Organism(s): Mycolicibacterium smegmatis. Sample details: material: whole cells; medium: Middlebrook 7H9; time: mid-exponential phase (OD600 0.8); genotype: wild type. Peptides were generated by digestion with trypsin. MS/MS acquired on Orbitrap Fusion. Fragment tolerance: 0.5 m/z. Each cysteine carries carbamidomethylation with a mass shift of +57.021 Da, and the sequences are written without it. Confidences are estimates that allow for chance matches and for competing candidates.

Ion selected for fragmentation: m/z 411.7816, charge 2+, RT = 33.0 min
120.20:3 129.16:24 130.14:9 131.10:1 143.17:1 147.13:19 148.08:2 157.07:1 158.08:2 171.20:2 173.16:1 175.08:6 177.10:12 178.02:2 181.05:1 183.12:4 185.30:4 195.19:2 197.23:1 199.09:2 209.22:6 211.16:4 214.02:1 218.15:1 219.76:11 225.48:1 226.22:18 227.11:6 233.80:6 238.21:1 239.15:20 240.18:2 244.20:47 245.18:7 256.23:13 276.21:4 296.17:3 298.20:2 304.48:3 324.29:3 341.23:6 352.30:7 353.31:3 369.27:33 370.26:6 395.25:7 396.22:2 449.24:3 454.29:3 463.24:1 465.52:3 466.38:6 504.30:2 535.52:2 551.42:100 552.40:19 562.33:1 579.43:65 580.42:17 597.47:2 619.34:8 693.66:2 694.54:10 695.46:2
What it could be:
1. VRLPLPK	99%
Chemical formula: C39H71N11O8
Intensity explained: 68%
Cleavages seen: 5 of 6
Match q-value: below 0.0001
Protein match: Isoleucine--tRNA ligase (ileS, A0QX46)
Residues: 834-840
Measured neutral mass: 821.549 Da
Residues whose order the peaks leave open: V1-R2
Explained peaks:
* 551.42 = a5
* 579.43 = b5
* 244.20 = y2
* 369.27 = b3
* 129.16 = y1-H2O
* 239.15 = b2-NH3
* 147.13 = y1
* 226.22 = y2-H2O
* 580.42 = b5 M+1
* 256.23 = b2
* 352.30 = b3-NH3
* 341.23 = a3
* 466.38 = b4
* 370.26 = b3 M+1
* 449.24 = b4-NH3
* 454.29 = y4